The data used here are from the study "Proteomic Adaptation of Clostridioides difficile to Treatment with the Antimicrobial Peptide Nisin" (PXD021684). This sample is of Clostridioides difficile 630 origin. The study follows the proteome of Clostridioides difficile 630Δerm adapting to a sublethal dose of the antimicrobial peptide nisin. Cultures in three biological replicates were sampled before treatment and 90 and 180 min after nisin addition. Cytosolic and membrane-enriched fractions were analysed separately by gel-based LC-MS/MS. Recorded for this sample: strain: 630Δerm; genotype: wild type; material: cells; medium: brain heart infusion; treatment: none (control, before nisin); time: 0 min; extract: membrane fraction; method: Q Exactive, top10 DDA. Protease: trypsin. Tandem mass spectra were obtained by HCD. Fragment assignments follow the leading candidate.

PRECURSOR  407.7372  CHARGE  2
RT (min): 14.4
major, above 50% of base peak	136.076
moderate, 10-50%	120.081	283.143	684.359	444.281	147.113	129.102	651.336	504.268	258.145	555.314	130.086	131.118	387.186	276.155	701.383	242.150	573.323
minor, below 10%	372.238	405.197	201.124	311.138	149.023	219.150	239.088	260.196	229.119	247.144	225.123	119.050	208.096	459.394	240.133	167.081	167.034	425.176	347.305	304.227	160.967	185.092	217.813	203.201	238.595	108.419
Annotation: 147.113 [y1 +K], 260.196 [y2 +L], 444.281 [y4 +PS], 573.323 [y5 +E], 701.383 [y6 +Q], 242.150 [b2 +LQ], 129.102 [y1-18], 130.086 [y1-17], 555.314 [y5-18], 684.359 [y6-17], 225.123 [b2-17], 651.336 [b6-17]
Sequence: LQEPSLK
Confidence: weak, 50%
Could also be: LQEPSIK, weak, 50%
Leucine and isoleucine cannot be told apart here.
Observed mass: 813.460 Da